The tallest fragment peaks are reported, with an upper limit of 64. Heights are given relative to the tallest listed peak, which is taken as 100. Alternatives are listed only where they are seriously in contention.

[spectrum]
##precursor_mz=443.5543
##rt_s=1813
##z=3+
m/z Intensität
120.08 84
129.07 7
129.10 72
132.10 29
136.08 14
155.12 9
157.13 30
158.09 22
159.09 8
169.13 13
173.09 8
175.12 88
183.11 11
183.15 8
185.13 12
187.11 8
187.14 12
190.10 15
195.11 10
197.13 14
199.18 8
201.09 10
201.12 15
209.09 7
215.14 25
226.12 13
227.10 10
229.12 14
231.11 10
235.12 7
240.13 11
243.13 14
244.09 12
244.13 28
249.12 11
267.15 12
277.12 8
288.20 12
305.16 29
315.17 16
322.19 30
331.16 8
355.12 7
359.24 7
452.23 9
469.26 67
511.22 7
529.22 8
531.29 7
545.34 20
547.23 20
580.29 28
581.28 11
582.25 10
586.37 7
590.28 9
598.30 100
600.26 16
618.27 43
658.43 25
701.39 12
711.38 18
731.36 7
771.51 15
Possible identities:
1. KDSSEAIEFFR	99%
Formula: C59H89N15O20 | Theoretical neutral mass: 1327.6408 Da | Bonds covered: 8 of 10 | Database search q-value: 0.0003 | Neutral mass: 1327.641 Da | Order not shown by the fragments: K1-D2, S4-E5
Fragment matches:
ion	m/z
y4	598.30
y1	175.12
F immonium	120.08
y3	469.26
b6	618.27
y2	322.19
AI-CO internal	157.13
y2-NH3	305.16
b2	244.13
y4-H2O	580.29
IE-CO internal	215.14
y1-NH3	158.09
b5	547.23
y5	711.38
b6-H2O	600.26
IE internal	243.13
b2-H2O	226.12
AI internal	185.13
EF-CO internal	249.12
b4-NH3(2+)	201.09
b2-NH3	227.10
a6	590.28
y3-NH3	452.23
b3	331.16
b5-H2O	529.22
EF internal	277.12
b7	731.36

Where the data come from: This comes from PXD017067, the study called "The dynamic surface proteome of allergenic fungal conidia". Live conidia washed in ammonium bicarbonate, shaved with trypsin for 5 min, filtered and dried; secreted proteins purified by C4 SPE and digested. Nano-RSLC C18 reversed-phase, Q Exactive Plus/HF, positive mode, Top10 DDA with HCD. Conditions of this sample: organism: Alternaria alternata; material: resting conidia. The proteins had been digested by trypsin.